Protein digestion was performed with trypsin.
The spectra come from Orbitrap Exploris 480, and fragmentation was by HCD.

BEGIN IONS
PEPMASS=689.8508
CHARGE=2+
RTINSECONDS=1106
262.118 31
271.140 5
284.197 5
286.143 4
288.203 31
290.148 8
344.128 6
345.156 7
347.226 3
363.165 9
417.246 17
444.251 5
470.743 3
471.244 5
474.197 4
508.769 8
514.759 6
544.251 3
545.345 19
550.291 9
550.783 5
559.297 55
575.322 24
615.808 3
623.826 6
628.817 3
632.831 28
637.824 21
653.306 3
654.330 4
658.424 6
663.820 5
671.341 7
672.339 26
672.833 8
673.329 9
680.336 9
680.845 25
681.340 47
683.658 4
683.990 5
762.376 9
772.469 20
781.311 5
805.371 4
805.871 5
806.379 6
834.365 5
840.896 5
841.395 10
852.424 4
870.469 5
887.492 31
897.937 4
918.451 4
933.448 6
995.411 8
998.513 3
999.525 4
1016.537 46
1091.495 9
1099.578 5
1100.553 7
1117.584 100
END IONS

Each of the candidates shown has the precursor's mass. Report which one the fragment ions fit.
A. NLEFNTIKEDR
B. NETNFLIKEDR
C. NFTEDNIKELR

C - NFTEDNIKELR. Counting the matched b and y ions gives 2 for A, 2 for B and 16 for C.

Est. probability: 0.99
Interpreted peaks: 262.118 is b2, 288.203 is y2, 345.156 is b3-H2O, 363.165 is b3, 417.246 is y3, 444.251 is y7^2+, 474.197 is b4-H2O, 508.769 is y8^2+, 545.345 is y4, 550.291 is y9-H2O^2+, 550.783 is y9-NH3^2+, 559.297 is y9^2+, 623.826 is y10-H2O^2+, 632.831 is y10^2+, 658.424 is y5, 680.845 is precursor-H2O^2+, 681.340 is precursor-NH3^2+, 772.469 is y6, 834.365 is b7, 870.469 is y7-NH3, 887.492 is y7, 1016.537 is y8, 1091.495 is b9, 1099.578 is y9-H2O, 1100.553 is y9-NH3, 1117.584 is y9